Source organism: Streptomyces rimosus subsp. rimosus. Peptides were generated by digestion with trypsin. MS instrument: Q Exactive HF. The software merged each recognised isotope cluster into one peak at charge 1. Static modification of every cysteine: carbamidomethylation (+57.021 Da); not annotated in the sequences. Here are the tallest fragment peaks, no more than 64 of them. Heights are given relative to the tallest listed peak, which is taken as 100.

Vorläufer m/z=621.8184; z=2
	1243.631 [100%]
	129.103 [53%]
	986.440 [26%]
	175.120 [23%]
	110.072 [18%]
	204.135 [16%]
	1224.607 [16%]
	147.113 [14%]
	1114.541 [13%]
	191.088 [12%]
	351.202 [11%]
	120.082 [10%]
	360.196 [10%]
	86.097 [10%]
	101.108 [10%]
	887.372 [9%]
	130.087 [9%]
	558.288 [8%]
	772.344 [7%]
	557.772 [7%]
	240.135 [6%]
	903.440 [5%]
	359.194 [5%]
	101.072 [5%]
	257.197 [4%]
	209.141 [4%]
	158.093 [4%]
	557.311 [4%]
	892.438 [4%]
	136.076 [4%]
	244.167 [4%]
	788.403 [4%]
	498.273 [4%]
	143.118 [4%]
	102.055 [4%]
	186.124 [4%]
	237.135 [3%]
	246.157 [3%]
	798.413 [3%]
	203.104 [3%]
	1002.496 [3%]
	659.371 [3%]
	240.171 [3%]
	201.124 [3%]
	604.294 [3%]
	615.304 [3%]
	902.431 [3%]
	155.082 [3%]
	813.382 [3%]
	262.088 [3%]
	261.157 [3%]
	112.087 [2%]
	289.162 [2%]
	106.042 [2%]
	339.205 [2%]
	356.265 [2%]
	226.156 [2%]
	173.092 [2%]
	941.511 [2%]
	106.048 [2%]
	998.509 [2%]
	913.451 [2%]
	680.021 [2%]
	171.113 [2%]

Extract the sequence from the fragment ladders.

The neutral mass of the precursor (m/z 621.8184, 2+) is 1241.622 Da.

y series read C-terminus first; origin at water plus a proton (19.018):
y1 147.113: +128.095 = K
y2 204.135: +57.022 = G
y3 351.202: +147.067 = F
y4 498.273: +147.071 = F
y6 772.344: +274.071 = a gap consistent with C(+57.02) + N
y7 887.372: +115.028 = D
y8 986.440: +99.068 = V
y9 1114.541: +128.101 = K
Between the last y ion and the whole peptide (MH+): 128.09 = K

b series, read from the N-terminus, starting from a proton (1.007):
b2 257.197: +256.190 = tentatively K + K
b3 356.265: +99.068 = V
b? 892.438: +536.173 = a gap, not read here
Whole peptide (MH+, less water) minus the last b ion: 332.18 = a gap, not read here

Together the steps give KKVD{274.071}FFGK, with each open stretch written as its mass.

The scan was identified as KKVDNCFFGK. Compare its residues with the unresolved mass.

274.071: NC(+57.02), 274.074 by calculation
Its calculated mass is 1241.623 Da, and the precursor gives 1241.622.

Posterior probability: 99%
What each peak is: y1 = 147.113, y2 = 204.135, y3 = 351.202, y4 = 498.273, y6 = 772.344, y7 = 887.372, y8 = 986.440, y9 = 1114.541, y9++ = 557.772, b2 = 257.197, b3 = 356.265, b7 = 892.438, y1-H2O = 129.103, y1-NH3 = 130.087, y2-H2O = 186.124, b2-NH3 = 240.171, a1 = 101.108, Imm-F = 120.082